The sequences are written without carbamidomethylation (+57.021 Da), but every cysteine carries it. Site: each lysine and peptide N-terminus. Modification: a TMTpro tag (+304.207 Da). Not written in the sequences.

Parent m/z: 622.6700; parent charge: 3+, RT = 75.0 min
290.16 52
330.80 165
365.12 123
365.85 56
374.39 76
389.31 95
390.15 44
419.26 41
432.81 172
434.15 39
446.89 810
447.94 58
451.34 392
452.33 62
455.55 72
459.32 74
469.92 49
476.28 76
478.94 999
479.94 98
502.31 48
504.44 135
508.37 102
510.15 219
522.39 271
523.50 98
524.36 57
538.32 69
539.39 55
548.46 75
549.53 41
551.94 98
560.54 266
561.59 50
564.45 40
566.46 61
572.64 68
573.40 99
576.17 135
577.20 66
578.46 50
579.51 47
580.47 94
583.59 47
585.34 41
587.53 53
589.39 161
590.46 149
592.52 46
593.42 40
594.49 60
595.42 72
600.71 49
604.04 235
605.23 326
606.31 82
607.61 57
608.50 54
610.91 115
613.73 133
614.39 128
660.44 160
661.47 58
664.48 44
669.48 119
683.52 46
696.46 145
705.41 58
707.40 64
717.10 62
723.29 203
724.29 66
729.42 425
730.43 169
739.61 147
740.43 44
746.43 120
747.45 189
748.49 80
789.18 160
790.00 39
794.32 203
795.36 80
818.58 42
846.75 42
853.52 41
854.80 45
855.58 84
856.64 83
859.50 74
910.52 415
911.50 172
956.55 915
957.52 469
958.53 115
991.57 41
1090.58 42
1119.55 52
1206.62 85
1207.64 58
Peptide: GNLASYPIDELVDR (99%)
Molecular formula: C76[13C]7H133N19[15N]2O27
Mass error: +1.4 ppm
Bond coverage: 10 of 13
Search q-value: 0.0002
Species: Homo sapiens
Assignments: y2 (290.16), y3 (389.31), y4 (502.31), y6 (746.43), y7 (859.50), y8 (956.55), y8 2+ (478.94), y9 (1119.55), y9 2+ (560.54), y10 (1206.62), y10 2+ (604.04), b2 (476.28), b3 (589.39), b4 (660.44), b5 (747.45), b6 (910.52), b7 2+ (504.44), b11 2+ (739.61), b12 2+ (789.18), y5-NH3 (614.39), b2-NH3 (459.32), b5-H2O (729.42), b4 isotope (661.47), b5 isotope (748.49), b6 isotope (911.50), y8 isotope (957.52), y10 isotope (1207.64)

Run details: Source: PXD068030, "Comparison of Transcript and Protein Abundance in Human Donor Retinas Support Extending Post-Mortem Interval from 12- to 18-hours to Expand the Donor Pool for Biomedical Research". organism=Homo sapiens. Experimental condition: material: retina (macular punch inferior to fovea); mixed in multiplex: post-mortem interval 12 h and 18 h, 7 donors; fraction: high pH fraction 21% acetonitrile. enzyme=trypsin. Acquisition details: instrument Orbitrap Eclipse, fragmentation CID. Low-resolution MS/MS; allow 0.5 m/z on fragment masses.